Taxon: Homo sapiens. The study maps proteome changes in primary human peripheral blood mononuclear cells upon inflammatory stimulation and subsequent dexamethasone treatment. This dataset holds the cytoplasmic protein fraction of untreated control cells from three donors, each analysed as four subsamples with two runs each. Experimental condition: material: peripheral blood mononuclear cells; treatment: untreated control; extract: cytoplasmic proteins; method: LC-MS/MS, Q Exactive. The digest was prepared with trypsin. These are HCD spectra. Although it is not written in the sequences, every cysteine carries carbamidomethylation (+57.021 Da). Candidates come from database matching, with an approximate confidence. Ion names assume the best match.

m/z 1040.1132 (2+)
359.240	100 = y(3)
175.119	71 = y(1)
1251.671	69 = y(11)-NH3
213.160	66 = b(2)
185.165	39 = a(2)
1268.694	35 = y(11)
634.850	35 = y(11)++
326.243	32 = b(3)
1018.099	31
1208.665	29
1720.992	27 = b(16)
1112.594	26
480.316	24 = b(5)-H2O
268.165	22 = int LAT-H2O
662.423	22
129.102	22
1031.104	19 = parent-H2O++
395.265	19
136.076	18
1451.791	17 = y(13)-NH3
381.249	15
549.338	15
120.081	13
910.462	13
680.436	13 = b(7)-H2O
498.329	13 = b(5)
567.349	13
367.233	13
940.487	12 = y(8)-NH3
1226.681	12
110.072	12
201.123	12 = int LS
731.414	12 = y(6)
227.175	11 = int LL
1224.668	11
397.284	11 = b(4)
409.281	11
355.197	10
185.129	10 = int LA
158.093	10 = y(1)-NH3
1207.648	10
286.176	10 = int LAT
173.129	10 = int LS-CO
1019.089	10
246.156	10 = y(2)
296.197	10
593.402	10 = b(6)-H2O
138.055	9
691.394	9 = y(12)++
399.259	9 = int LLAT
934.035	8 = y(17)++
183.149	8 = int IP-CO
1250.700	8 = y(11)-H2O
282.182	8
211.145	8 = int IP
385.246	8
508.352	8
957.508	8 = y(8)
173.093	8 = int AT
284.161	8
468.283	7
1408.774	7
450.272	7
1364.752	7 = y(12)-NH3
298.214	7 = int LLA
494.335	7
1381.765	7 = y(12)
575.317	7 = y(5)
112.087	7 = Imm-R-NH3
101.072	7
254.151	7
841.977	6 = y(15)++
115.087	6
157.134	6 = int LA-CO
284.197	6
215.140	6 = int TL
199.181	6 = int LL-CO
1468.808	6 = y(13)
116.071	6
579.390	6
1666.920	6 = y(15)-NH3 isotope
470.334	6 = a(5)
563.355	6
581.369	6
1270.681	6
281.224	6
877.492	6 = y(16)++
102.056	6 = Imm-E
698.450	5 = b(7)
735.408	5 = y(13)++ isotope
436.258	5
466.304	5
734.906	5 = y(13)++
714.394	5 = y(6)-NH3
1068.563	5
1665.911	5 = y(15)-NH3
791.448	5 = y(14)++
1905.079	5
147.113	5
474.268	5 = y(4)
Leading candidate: VLLATLSIPITPERTDIAR, 99%
Modifications: none | Precursor mass error: +0.9 ppm | Explained intensity: 65% | Bonds covered: 14 of 18 | From protein: Eukaryotic translation initiation factor 3 subunit A (EIF3A, Q14152) | Location: 322-340